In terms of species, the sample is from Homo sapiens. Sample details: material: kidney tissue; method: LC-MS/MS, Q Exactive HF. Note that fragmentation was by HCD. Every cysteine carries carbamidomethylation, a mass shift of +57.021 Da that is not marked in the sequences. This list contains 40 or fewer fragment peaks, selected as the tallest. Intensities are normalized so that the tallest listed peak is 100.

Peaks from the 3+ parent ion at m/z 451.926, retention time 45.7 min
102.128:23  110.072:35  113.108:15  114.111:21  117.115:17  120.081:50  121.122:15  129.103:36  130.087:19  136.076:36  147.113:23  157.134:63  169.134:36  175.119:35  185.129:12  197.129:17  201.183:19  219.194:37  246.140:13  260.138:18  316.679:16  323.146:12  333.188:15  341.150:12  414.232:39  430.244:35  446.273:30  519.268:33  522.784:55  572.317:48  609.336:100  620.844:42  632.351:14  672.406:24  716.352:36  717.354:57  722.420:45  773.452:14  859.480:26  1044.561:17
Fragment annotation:
- y1, 175.119
- y3, 333.188
- y4, 446.273
- y5, 609.336
- y6, 722.420
- y7, 859.480
- y7 2+, 430.244
- y9, 1044.561
- y9 2+, 522.784
- y10 2+, 572.317
- y11 2+, 620.844
- y11 3+, 414.232
- b6, 632.351
- b6 2+, 316.679
- PV-CO internal, 169.134
- PV internal, 197.129
- GQH internal, 323.146
- PVGQH internal, 519.268
- imm(H), 110.072
- imm(Y), 136.076
Possible peptides:
  LPVGQHIYLSAR - almost certain
Modified residues: none
Elemental formula: C62H100N18O16
Explained intensity: 57%
Bond coverage: 9 of 11